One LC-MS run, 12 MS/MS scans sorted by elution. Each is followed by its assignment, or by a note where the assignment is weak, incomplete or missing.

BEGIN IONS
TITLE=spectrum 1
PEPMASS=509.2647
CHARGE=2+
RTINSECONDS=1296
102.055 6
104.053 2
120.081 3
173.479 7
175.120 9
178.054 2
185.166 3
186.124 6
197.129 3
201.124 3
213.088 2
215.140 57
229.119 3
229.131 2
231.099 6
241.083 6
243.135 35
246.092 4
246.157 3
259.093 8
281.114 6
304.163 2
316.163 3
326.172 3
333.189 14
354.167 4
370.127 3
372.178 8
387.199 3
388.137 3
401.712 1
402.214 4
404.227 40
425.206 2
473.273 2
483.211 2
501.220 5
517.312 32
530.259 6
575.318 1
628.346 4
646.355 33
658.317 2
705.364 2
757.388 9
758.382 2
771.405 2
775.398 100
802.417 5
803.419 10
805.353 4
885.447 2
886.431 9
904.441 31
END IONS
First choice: LEEEIASAR, probability 99%
Fragment annotation:
ion	m/z
imm(E)	102.055
y1	175.120
a2	215.140
y2-NH3	229.131
int. EE-CO	231.099
int. EE-H2O	241.083
b2	243.135
y2	246.157
int. EE	259.093
y3-NH3	316.163
y3	333.189
b3-H2O	354.167
int. EEE-H2O	370.127
b3	372.178
y4-NH3	387.199
int. EEE	388.137
y4	404.227
b4-H2O	483.211
b4	501.220
y5	517.312
y6-H2O	628.346
y6	646.355
y7-H2O	757.388
y7	775.398
y8-H2O	886.431
y8	904.441

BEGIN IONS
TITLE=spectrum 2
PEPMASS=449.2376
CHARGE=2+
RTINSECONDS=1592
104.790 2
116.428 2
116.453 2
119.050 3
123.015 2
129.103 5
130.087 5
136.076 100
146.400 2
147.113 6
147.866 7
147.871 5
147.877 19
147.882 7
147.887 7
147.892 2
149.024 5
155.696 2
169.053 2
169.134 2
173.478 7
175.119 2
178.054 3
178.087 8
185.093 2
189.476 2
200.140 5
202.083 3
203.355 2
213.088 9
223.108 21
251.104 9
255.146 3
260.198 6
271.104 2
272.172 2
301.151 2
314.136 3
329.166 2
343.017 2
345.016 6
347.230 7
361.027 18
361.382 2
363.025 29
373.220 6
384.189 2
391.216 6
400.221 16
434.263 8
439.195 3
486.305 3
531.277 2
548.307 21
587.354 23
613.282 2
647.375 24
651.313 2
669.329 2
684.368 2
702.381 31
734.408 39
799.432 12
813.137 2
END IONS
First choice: YSVNSSLK, probability 99%
Fragment annotation:
ion	m/z
y1-H2O	129.103
y1-NH3	130.087
imm(Y)	136.076
y1	147.113
int. NS	202.083
a2	223.108
b2	251.104
y2	260.198
int. SVN	301.151
y3	347.230
y4	434.263
y5-NH3	531.277
y5	548.307
y6	647.375
y7	734.408
Further peaks fit a co-eluting peptide: VPDTLTPR [z=2] - y1 175.119, y2 272.172, y3 373.220, y4 486.305, y5 587.354, y6 702.381, y7 799.432

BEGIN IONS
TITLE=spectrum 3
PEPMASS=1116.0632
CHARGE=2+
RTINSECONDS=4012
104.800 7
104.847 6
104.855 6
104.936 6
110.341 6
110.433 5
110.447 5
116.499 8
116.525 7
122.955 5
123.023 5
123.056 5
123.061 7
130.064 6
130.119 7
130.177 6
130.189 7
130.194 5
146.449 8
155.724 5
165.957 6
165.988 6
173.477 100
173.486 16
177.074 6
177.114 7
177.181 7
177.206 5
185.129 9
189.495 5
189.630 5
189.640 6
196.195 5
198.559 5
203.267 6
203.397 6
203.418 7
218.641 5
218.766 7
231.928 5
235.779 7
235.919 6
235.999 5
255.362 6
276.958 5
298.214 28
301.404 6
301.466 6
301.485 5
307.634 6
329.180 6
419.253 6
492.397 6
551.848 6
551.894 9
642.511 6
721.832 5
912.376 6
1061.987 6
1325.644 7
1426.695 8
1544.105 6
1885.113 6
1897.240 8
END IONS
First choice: ALIVYGSTTGNTEYTAETIAR, probability 60%
Fragment annotation:
ion	m/z
b2	185.129
b3	298.214
y12	1325.644
y13	1426.695

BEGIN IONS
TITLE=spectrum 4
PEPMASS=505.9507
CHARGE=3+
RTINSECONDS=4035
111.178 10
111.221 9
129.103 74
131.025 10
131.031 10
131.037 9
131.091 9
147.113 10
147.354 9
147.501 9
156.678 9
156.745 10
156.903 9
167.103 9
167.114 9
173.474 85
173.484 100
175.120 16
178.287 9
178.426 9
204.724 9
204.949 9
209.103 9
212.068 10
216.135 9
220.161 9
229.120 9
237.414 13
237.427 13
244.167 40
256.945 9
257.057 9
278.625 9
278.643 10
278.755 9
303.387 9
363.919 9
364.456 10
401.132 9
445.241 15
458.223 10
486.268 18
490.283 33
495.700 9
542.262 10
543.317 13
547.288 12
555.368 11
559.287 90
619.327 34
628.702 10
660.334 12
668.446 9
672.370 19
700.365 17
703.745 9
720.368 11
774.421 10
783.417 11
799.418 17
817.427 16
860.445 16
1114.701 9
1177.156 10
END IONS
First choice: LKDSVLSTINSNPK, probability 99%
Fragment annotation:
ion	m/z
y1-H2O	129.103
y1	147.113
y2	244.167
y4	445.241
y5-NH3	542.262
b5	543.317
y5	559.287
y6	672.370
y8	860.445

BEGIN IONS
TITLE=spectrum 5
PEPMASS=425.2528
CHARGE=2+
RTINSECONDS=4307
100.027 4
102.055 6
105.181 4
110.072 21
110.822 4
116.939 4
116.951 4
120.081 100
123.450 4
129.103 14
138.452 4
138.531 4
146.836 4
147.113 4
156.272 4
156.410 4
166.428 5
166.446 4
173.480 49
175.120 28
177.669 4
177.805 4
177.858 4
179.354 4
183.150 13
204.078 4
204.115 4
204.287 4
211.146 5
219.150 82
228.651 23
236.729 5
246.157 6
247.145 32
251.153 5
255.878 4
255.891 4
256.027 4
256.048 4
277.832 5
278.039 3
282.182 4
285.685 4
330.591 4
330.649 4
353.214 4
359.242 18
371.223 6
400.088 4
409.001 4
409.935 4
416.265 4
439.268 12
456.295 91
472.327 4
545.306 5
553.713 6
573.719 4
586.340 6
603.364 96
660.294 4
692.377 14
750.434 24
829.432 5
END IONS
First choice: VFFPLAR, probability 99%
Fragment annotation:
ion	m/z
imm(F)	120.081
y1	175.120
int. PL-CO	183.150
int. PL	211.146
a2	219.150
y4++	228.651
y2	246.157
b2	247.145
int. PLA	282.182
y3	359.242
y4-NH3	439.268
y4	456.295
b5-H2O	586.340
y5	603.364
y6	750.434
Further peaks fit a co-eluting peptide: AEELHFELQR [z=3] - y3 416.265, y4 545.306, y5 692.377, y6 829.432

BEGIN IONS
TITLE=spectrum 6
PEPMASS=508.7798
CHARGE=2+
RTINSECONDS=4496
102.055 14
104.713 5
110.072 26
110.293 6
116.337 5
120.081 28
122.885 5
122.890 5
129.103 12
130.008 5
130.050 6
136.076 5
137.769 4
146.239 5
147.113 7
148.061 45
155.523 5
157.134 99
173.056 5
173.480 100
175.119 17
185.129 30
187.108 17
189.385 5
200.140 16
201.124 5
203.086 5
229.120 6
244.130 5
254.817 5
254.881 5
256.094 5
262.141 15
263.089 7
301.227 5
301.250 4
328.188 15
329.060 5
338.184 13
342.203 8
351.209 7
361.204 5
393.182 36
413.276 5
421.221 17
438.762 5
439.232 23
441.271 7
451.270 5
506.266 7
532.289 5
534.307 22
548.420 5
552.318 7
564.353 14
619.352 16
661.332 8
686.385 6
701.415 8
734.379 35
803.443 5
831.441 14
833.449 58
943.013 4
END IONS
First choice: DSLHLYLR, probability 90%
Fragment annotation:
ion	m/z
imm(H)	110.072
imm(Y)	136.076
y1	175.119
y5++	351.209
y3	451.270
y4	564.353
y5	701.415
Further peaks fit a co-eluting peptide: AIVDLIMDK [z=2] - y1 147.113, b2 185.129, y2 262.141, y3 393.182, y4 506.266, y5 619.352, y6 734.379, y7 833.449

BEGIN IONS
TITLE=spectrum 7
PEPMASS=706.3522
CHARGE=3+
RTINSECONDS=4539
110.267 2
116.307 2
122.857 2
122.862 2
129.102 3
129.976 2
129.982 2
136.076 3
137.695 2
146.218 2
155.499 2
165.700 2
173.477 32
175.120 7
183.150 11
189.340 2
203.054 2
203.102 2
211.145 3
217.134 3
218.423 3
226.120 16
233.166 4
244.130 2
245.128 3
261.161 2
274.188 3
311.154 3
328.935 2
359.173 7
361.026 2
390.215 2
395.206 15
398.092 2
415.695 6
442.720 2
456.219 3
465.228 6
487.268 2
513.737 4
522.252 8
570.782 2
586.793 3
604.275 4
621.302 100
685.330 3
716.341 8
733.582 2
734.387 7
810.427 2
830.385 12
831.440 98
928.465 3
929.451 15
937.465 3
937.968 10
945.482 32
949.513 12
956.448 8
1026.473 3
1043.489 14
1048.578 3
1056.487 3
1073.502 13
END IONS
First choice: GSVPFNKNDNVNPLPEGYR, probability 90%
Fragment annotation:
ion	m/z
imm(Y)	136.076
y1	175.120
int. PL-CO	183.150
int. PL	211.145
int. PF-CO	217.134
b3-H2O	226.120
b3	244.130
int. PF	245.128
y5++	311.154
int. PFN	359.173
int. FNK	390.215
y3	395.206
int. PFNK	487.268
b11++	586.793
y5-NH3	604.275
y5	621.302
y12-H2O++	685.330
int. PFNKND	716.341
y6	734.387
y7	831.440
y8-NH3	928.465
y16++	937.465
y8	945.482
b10-NH3	1056.487
b10	1073.502

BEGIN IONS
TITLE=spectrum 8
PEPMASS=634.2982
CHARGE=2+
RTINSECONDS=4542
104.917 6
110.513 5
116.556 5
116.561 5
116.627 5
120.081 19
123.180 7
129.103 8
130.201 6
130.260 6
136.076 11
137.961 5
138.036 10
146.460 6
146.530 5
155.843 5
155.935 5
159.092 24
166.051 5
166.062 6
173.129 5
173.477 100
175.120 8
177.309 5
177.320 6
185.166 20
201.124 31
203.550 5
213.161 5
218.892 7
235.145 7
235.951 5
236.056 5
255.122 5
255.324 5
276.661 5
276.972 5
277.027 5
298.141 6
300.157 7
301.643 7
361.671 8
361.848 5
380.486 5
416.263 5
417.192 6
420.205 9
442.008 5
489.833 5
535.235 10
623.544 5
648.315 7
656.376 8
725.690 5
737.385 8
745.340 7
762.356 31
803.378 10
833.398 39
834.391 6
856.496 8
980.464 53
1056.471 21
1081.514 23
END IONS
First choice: WTFANIDNMR, probability 99%
Fragment annotation:
ion	m/z
imm(F)	120.081
imm(W)	159.092
y1	175.120
y3	420.205
y4	535.235
y5	648.315
y6-NH3	745.340
y6	762.356
y7	833.398
y8	980.464
y9	1081.514

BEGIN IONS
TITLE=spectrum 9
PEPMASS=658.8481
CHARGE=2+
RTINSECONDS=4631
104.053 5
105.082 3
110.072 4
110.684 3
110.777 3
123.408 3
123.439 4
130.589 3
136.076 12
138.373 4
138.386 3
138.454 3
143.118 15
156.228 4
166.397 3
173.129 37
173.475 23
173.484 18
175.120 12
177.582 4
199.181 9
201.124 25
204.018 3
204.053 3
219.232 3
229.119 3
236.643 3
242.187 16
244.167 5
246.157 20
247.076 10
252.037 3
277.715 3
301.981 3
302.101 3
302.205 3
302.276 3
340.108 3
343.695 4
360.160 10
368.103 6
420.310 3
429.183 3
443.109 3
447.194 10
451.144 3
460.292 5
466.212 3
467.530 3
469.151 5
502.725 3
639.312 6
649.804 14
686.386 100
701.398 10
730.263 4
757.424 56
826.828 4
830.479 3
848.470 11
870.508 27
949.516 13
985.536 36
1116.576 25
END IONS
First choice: SLMDLAPETALR, probability 99%
Fragment annotation:
ion	m/z
imm(M)	104.053
a2	173.129
y1	175.120
b2	201.124
int. DL	229.119
int. MD	247.076
y6++	343.695
int. LMD	360.160
b4-H2O	429.183
b4	447.194
y4	460.292
y6	686.386
y7	757.424
y8	870.508
y9	985.536
y10	1116.576

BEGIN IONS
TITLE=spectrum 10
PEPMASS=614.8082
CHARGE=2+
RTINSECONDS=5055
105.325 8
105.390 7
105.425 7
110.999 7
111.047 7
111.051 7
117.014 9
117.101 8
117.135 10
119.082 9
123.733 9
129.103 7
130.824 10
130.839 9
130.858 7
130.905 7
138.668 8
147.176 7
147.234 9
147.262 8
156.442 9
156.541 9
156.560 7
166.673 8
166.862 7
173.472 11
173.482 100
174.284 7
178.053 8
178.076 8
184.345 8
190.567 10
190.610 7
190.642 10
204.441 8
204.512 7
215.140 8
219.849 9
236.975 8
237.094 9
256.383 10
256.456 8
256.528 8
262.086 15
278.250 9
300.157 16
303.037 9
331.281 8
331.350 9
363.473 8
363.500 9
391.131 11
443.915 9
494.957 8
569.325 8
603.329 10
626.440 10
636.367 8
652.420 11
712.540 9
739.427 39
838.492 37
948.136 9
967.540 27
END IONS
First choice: TC[Carbamidomethyl]EVGLSLHGR, probability 90%
Fragment annotation:
ion	m/z
b2	262.086
b3	391.131
y5	569.325
y7	739.427
y8	838.492
y9	967.540

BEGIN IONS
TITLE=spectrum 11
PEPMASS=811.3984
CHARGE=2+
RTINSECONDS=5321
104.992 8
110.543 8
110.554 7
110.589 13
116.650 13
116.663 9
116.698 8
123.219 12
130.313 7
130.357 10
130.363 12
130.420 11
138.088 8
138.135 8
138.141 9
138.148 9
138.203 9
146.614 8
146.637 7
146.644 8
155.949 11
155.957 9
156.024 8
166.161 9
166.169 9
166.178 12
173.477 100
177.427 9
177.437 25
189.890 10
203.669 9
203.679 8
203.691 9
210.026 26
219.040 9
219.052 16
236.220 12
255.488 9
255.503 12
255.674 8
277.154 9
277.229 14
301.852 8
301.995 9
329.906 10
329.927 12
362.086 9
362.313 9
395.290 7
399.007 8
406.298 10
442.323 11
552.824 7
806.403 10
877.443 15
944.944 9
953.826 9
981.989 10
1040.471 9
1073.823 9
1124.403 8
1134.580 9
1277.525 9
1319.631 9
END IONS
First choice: AVMGESGLAMMGAGIAR, probability 60%
Fragment annotation:
ion	m/z
y8	806.403
y9	877.443
y12	1134.580

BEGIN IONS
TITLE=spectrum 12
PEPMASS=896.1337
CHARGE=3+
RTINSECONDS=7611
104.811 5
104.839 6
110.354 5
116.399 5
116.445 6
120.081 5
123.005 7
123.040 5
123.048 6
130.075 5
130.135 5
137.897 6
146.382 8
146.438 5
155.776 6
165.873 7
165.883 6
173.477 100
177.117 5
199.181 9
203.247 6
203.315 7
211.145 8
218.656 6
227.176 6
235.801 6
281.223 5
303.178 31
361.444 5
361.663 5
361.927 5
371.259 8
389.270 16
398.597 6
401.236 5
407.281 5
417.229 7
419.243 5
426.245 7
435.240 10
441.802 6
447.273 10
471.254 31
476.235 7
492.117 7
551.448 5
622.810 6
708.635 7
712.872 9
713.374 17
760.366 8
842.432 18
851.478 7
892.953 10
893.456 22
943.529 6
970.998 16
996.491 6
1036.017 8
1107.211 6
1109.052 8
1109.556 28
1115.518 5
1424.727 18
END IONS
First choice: LLSGVFEGVTTGTPIAFHVENVDQR, probability 90%
Fragment annotation:
ion	m/z
imm(F)	120.081
a2	199.181
b2	227.176
y2	303.178
y12++	712.872
y6	760.366
y15++	842.432
y16++	892.953
y18++	970.998
y8	996.491
y20++	1109.052
y12	1424.727

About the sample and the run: The sample was obtained from Nitratidesulfovibrio vulgaris str. Hildenborough. Cell pellets freeze-thaw lysed, deoxycholate, DTT/IAA, in-solution trypsin digestion, BSA spike, C18 ziptip desalting; nanoLC C18 120-min gradient, Orbitrap Fusion positive mode, CID MS2 in ion trap, label-free. Recorded for this sample: strain: Hildenborough DSM 644; material: whole cell pellet; treatment: no sulfamethoxazole; dose: 0 µM; medium: hydrogen, acetate, sulfate; time: day 31, late stationary phase; extract: tryptic digest of crude extract. Peptides were produced with trypsin as the protease. Fragmentation: HCD; instrument: Orbitrap Fusion.